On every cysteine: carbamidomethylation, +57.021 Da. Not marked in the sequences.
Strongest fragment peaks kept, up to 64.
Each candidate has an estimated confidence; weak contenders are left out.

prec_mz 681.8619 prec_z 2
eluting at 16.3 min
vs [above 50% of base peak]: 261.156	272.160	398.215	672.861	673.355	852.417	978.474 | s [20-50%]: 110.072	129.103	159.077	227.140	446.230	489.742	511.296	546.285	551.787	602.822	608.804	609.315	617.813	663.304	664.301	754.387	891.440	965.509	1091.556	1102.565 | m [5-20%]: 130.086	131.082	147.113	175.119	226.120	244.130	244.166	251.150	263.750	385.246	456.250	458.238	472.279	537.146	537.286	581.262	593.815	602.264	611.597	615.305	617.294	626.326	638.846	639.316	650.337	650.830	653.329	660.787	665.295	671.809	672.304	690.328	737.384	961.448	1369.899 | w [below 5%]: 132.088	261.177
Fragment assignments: 272.16 -> b3 | 261.16 -> y2 | 978.47 -> y8 | 673.36 -> precursor-NH3(2+) | 852.42 -> b8 | 398.22 -> y3 | 672.86 -> precursor-H2O(2+) | 489.74 -> y8(2+) | 891.44 -> y7 | 965.51 -> b9 | 608.80 -> b11(2+) | 511.30 -> y4 | 110.07 -> Imm-H | 754.39 -> y6 | 602.82 -> y10(2+) | 546.29 -> y9(2+) | 1102.57 -> b10 | 1091.56 -> y9 | 551.79 -> b10(2+) | 159.08 -> b2 | 129.10 -> y1-H2O | 446.23 -> y7(2+) | 244.17 -> a3 | 147.11 -> y1 | 385.25 -> b4 | 961.45 -> y8-NH3 | 737.38 -> b7 | 626.33 -> y5 | 472.28 -> b5 | 131.08 -> a2 | 537.29 -> y9-H2O(2+) | 130.09 -> y1-NH3 | 251.15 -> internal IH | 593.82 -> y10-H2O(2+) | 244.13 -> y2-NH3
Peptide matches:
1. SALLSHQDIHNK | high
Modified residues: none; Molecular formula: C58H95N19O19; Calculated mass: 1361.7052 Da; Source protein: Zinc finger protein with KRAB and SCAN domains 8 (ZKSCAN8, Q15776); Location: 363-374; Order not shown by the fragments: S1-A2

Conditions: Sampled organism(s): Homo sapiens. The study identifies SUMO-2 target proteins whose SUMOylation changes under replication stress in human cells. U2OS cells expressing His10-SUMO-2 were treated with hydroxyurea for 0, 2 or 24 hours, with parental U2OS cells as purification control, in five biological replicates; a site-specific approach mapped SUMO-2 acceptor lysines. Experimental condition: strain: U2OS; treatment: hydroxyurea; time: 24 h; extract: His10-SUMO-2 conjugate purification (denaturing). The protease here was trypsin. Fragment ions were generated by HCD.